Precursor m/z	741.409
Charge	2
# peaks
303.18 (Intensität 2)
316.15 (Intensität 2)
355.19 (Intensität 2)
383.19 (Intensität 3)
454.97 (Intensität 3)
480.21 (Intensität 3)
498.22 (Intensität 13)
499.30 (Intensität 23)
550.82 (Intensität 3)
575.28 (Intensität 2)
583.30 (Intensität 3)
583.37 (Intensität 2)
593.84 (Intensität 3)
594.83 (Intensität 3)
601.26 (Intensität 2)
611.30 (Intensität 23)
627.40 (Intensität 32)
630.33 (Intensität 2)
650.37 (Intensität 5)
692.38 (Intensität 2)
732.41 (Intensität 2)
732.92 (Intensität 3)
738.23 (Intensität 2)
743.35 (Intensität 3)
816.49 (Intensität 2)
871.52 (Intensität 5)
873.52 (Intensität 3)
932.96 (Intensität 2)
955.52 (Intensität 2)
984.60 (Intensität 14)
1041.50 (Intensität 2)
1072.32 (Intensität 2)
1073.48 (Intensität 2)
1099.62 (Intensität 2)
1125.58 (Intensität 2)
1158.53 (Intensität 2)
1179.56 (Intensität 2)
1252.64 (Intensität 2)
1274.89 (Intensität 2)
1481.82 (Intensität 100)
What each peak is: {"y2": 303.18, "internal LSD": 316.15, "a4": 355.19, "b4": 383.19, "b5-H2O": 480.21, "b5": 498.22, "y4": 499.30, "a6": 583.30, "y10²⁺": 593.84, "b6": 611.30, "y5": 627.40, "y11²⁺": 650.37, "parent-H2O²⁺": 732.41, "y7": 871.52, "y8": 984.60, "y9": 1099.62, "parent": 1481.82}
Possible sequences:
* (-17.03)-QALSDLMIKPVQR	almost certain
Explained intensity: 82%; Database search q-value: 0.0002

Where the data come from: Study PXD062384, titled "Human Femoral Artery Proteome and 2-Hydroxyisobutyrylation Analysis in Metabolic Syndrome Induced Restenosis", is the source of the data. The analysed material came from Homo sapiens. Digested with trypsin. MS instrument: timsTOF Pro. Charge deconvolution was applied to those fragments whose charge was readable.